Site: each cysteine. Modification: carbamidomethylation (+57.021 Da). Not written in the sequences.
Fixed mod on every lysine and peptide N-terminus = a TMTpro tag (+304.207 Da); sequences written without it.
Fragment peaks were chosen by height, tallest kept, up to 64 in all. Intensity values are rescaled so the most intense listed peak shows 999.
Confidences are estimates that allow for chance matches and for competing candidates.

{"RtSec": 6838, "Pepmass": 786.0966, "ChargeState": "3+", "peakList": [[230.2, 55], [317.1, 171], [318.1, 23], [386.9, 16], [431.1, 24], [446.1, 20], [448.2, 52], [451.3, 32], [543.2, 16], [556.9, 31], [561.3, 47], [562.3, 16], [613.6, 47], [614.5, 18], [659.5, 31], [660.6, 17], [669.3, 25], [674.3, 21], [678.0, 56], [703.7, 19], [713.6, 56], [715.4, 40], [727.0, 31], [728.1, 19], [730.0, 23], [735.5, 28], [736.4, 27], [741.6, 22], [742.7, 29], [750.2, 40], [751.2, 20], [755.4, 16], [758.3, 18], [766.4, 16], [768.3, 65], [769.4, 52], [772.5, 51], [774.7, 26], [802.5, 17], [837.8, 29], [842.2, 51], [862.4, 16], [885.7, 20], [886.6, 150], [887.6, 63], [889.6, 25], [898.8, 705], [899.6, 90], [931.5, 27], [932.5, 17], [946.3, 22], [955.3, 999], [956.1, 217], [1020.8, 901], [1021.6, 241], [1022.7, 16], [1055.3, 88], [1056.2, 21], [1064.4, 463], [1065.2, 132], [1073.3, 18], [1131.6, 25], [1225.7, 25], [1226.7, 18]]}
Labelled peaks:
230.2  y2
317.1  y3
448.2  y4
561.3  y5
562.3  y5 M+1
659.5  b3
660.6  b3 M+1
674.3  y6
678.0  b9^2
713.6  b10^2
772.5  b4
802.5  y7
842.2  b12^2
886.6  b5
887.6  b5 M+1
889.6  b13-H2O^2
898.8  b13^2
931.5  y8
932.5  y8 M+1
955.3  b14^2
1020.8  b15^2
1055.3  b16-H2O^2
1064.4  b16^2
1131.6  y10
1225.7  b8
1226.7  b8 M+1
Top hit: LQLLNPEIEAEQILMSPN
Conf.: fairly confident
Matched intensity: 73% | Bonds covered: 12 of 17 | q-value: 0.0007 | Termini: one end was not made by the enzyme | Order not fixed by the main ion series: L1-L3, P6-I8, P17-N18

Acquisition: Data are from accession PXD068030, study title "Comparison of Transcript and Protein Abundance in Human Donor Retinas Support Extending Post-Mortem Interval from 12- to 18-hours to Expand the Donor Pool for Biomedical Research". Material from Homo sapiens was analysed. Sample conditions: material: retina (macular punch inferior to fovea); mixed in multiplex: post-mortem interval 12 h and 18 h, 7 donors; fraction: high pH fraction 26% acetonitrile. The proteins underwent trypsin digestion. The fragmentation method was CID, and the measurements were made on Orbitrap Eclipse. Fragments were measured at unit resolution, so match them within 0.5 m/z.